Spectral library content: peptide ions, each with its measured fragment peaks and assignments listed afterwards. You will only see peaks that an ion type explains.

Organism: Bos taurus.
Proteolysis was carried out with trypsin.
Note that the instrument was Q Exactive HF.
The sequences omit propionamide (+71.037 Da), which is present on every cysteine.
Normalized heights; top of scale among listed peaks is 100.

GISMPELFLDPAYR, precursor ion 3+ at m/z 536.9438
120.081 44 Imm-F
143.118 46 a2
171.113 16 b2
175.119 11 y1
199.108 14 int. PE-CO
227.103 32 int. PE
229.118 4 int. LD
233.165 5 int. LF-CO
240.135 7 b3-H2O
253.640 18 y4²⁺
258.145 11 b3
261.160 4 int. LF
311.152 4 y5²⁺
340.186 18 int. PEL
358.143 4 int. MPE
409.217 6 y3
487.255 4 int. PELF
489.245 5 y4-NH3
506.272 100 y4
597.264 5 b6-H2O
621.300 17 y5
715.366 5 int. PELFLD
734.383 14 y6
881.452 14 y7
994.534 7 y8
Assignment confidence: 99%

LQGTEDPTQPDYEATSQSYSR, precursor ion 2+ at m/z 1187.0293
242.148 14 b2
512.247 6 y4
644.290 9 b6
727.335 11 y6
828.376 9 y7
865.372 11 y15²⁺
899.416 12 y8
970.446 10 b9
1028.473 7 y9
1191.530 13 y10
1403.609 100 y12
1531.660 7 y13
1729.764 37 y15
Assignment confidence: 99%

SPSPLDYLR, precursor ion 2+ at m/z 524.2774
86.097 100 Imm-L/I
136.076 15 Imm-Y
157.097 57 a2
175.119 24 y1
185.092 68 b2
272.123 23 b3
388.722 37 y6²⁺
451.268 16 y3
566.293 26 y4
679.375 15 y5
776.424 64 y6
863.456 27 y7
Assignment confidence: 99%